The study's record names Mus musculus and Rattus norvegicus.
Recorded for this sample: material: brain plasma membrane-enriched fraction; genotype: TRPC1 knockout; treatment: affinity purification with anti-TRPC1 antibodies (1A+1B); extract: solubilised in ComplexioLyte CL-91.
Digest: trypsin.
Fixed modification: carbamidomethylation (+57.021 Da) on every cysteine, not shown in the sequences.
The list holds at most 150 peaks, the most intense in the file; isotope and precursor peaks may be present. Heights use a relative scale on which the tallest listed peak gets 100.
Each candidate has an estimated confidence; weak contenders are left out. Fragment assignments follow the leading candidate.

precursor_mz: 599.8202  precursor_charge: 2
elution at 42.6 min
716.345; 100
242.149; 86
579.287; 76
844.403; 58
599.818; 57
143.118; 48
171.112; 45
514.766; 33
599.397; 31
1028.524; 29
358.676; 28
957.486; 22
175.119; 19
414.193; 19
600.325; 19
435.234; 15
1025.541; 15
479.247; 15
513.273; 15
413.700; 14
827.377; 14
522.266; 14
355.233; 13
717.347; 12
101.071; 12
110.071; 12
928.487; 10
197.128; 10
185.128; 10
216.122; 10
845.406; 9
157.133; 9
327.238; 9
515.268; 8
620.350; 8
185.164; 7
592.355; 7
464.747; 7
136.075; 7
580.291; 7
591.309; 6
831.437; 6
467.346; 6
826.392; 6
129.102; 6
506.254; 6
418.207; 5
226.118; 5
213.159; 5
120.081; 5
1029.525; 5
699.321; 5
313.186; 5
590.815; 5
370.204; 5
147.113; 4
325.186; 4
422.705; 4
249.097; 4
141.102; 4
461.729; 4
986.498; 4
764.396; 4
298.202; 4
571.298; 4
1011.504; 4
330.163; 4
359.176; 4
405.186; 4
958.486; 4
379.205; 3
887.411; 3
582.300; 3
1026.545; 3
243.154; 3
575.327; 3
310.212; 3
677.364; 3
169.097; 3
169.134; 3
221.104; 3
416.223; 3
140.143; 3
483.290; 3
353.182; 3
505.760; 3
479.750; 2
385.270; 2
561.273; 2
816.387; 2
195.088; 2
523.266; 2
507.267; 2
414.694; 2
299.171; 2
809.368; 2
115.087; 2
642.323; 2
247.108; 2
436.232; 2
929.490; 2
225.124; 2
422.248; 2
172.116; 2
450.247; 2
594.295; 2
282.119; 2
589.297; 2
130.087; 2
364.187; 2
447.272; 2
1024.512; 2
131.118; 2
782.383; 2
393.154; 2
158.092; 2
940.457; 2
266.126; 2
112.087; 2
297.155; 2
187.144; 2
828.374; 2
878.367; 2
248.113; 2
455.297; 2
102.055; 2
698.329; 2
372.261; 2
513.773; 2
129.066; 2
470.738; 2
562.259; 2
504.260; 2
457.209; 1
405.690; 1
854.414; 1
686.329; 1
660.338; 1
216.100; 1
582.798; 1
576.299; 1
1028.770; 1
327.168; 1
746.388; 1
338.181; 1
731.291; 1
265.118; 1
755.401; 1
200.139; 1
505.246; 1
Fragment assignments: 175.119 y(1), 338.181 y(2), 435.234 y(3), 522.266 y(4), 579.287 y(5), 716.345 y(6), 358.676 y(6)^2+, 844.403 y(7), 422.705 y(7)^2+, 957.486 y(8), 479.247 y(8)^2+, 1028.524 y(9), 514.766 y(9)^2+, 171.112 b(2), 242.149 b(3), 355.233 b(4), 483.290 b(5), 620.350 b(6), 764.396 b(8), 1024.512 b(10), 158.092 y(1)-NH3, 418.207 y(3)-NH3, 504.260 y(4)-H2O, 561.273 y(5)-H2O, 562.259 y(5)-NH3, 698.329 y(6)-H2O, 699.321 y(6)-NH3, 826.392 y(7)-H2O, 827.377 y(7)-NH3, 413.700 y(7)-H2O^2+, 414.193 y(7)-NH3^2+, 940.457 y(8)-NH3, 470.738 y(8)-NH3^2+, 1011.504 y(9)-NH3, 505.760 y(9)-H2O^2+, 506.254 y(9)-NH3^2+, 660.338 b(7)-NH3, 746.388 b(8)-H2O, 143.118 a(2), 327.238 a(4), 455.297 a(5), 592.355 a(6), 590.815 prec-H2O^2+, 591.309 prec-NH3^2+, 599.818 prec^2+, 157.133 int. IA-CO, 185.128 int. IA, 195.088 int. HG, 266.126 int. QH, 282.119 int. HGS, 313.186 int. ALQ, 379.205 int. LQH, 436.232 int. LQHG, 450.247 int. ALQH, 101.071 imm Q, 110.071 imm H, 112.087 imm R-NH3, 136.075 imm Y, 172.116 b(2) iso1, 243.154 b(3) iso1, 359.176 y(6)^2+ iso1, 414.694 y(7)-NH3^2+ iso1, 479.750 y(8)^2+ iso1, 515.268 y(9)^2+ iso1, 523.266 y(4) iso1, 580.291 y(5) iso1, 600.325 prec^2+ iso1, 717.347 y(6) iso1, 828.374 y(7)-NH3 iso1, 845.406 y(7) iso1, 958.486 y(8) iso1, 1029.525 y(9) iso1
Putative peptide: GIALQHGSPYR
Reliability: almost certain
Lower-ranked matches: none
Modifications: none | Molecular formula: C53H83N17O15 | Precursor error: +0.3 ppm | Matched intensity: 77% | Bond coverage: 9 of 10 | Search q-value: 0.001 | Observed mass: 1197.626 Da | Peptide ends: one end was not made by the enzyme | Stretches of unproven order: G1-I2